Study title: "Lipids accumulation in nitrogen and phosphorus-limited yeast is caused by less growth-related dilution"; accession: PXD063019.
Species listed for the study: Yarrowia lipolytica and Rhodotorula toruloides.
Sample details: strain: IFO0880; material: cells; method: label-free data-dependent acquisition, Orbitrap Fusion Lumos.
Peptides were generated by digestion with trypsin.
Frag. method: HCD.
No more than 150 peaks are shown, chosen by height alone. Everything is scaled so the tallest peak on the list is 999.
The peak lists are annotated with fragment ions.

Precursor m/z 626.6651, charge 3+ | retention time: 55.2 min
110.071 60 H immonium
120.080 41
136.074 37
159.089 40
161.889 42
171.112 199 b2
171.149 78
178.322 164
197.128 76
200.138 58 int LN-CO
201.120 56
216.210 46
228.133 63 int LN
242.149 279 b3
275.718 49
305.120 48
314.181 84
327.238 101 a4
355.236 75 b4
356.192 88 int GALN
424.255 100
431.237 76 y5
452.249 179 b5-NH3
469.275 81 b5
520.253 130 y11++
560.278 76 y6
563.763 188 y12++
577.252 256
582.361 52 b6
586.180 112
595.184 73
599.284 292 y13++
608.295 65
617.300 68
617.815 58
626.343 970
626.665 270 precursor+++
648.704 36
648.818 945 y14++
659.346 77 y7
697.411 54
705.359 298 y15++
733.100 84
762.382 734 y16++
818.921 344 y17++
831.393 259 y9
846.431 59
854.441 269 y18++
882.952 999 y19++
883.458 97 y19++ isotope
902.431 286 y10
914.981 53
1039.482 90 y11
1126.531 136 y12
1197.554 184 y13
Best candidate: IGALNIVASHAGDVEGGAAR (0.99)
Molecular formula: C79H132N26O27 | Share of listed intensity explained: 72% | Neutral mass: 1876.973 Da | Residues whose order the peaks leave open: G12-D13, G16-R20